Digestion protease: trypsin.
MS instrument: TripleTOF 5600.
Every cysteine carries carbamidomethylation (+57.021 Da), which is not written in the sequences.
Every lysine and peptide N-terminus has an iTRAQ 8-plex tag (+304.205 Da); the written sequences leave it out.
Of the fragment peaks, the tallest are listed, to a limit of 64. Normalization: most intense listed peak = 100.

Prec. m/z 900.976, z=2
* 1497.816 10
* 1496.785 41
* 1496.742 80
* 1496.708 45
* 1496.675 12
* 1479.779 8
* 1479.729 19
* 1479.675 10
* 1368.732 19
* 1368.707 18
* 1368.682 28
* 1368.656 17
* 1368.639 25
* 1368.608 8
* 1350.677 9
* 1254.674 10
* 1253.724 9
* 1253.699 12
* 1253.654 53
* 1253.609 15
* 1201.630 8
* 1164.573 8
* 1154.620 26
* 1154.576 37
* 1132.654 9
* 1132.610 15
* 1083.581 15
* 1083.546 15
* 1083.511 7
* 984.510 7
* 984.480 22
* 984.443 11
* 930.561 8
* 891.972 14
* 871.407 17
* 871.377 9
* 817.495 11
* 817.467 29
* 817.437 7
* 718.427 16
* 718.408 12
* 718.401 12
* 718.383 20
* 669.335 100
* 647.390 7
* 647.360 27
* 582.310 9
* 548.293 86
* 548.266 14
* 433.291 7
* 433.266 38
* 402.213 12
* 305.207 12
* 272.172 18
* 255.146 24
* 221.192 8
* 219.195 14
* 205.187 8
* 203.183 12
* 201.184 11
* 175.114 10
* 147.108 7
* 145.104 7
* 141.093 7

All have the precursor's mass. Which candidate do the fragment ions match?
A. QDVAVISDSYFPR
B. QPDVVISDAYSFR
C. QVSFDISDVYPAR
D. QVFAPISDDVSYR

A, peptide QDVAVISDSYFPR.

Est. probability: 99%
Explained peaks: 272.172 -> y2; 582.310 -> y4; 669.335 -> y5; 871.407 -> y7; 984.480 -> y8; 1083.546 -> y9; 1154.576 -> y10; 1253.654 -> y11; 1368.682 -> y12; 433.266 -> b1; 548.293 -> b2; 647.360 -> b3; 718.401 -> b4; 817.467 -> b5; 930.561 -> b6; 1132.610 -> b8; 255.146 -> y2-NH3; 402.213 -> y3-NH3; 1350.677 -> y12-H2O; 1201.630 -> b9-H2O; 891.972 -> p-H2O++